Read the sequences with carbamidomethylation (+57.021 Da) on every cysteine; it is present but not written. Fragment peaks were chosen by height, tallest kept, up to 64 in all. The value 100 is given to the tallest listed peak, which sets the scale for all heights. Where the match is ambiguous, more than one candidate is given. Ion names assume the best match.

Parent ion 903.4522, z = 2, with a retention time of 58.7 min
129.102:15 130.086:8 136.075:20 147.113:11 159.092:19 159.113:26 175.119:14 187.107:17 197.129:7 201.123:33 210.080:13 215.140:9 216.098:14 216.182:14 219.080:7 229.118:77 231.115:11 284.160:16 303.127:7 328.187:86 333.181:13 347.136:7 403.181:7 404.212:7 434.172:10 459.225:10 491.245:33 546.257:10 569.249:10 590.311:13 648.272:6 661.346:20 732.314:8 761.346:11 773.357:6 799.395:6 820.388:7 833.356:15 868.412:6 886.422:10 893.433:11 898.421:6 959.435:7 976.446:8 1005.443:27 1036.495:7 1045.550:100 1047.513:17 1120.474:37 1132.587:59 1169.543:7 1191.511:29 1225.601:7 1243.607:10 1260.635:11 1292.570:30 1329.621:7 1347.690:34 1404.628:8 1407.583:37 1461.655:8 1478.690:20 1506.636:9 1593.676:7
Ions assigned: y1 +K (147.11); y3 +GE (333.18); y4 +A (404.21); y5 +S (491.25); y6 +V (590.31); y7 +A (661.35); y11 (1045.55); y12 +S (1132.59); y13 +Q (1260.64); y14 +S (1347.69); y15 +M (1478.69); b2 +DI (229.12); b3 +V (328.19); b4 +M (459.23); b5 +S (546.26); b7 +QS (761.35); y1-H2O (129.10); y1-NH3 (130.09); y13-NH3 (1243.61); a2 (201.12); internal-VS-CO (159.11); internal-VS (187.11); internal-SQ (216.10); internal-MS (219.08); internal-VM (231.12); internal-SQS (303.13); internal-MSQ (347.14); internal-MSQS (434.17)
Match: DIVMSQSPSSLAVSAGEK (confidence 75%) or other (confidence 25%)
Measured neutral mass: 1804.890 Da

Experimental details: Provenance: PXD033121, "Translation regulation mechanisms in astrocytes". The origin of the sample is Mus musculus. Proteins were subjected to digestion with trypsin. Spectra were acquired by HCD fragmentation; the instrument was Q Exactive HF.